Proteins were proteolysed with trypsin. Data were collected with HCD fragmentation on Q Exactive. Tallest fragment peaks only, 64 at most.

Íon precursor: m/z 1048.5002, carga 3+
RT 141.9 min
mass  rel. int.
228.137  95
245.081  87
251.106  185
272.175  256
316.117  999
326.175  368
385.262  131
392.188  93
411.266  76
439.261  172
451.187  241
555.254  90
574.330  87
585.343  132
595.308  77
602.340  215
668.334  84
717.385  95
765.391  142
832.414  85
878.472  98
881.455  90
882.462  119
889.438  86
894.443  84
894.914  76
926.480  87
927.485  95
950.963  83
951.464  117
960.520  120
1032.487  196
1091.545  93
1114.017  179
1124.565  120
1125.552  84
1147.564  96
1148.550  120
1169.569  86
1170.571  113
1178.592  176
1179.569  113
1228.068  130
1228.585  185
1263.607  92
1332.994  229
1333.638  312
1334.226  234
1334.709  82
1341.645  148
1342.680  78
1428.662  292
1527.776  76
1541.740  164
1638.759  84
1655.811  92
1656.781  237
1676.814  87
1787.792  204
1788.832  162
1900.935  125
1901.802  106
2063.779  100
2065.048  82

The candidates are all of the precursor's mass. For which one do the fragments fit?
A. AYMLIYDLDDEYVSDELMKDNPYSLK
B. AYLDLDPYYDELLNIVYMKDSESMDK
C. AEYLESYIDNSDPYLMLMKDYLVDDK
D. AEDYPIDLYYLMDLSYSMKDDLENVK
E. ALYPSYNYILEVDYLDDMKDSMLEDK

The answer is D.

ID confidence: 0.99
What each peak is:
y5	602.340
y6	717.385
y7	832.414
y9	1091.545
y10	1178.592
y11	1341.645
y12	1428.662
y13	1541.740
y14	1656.781
y15	1787.792
y16	1900.935
y16^2	950.963
y17^2	1032.487
y18^2	1114.017
y19^2	1170.571
y20^2	1228.068
b3	316.117
y14-18	1638.759
internal PID	326.175
internal PIDL	439.261
y16^2 13C	951.464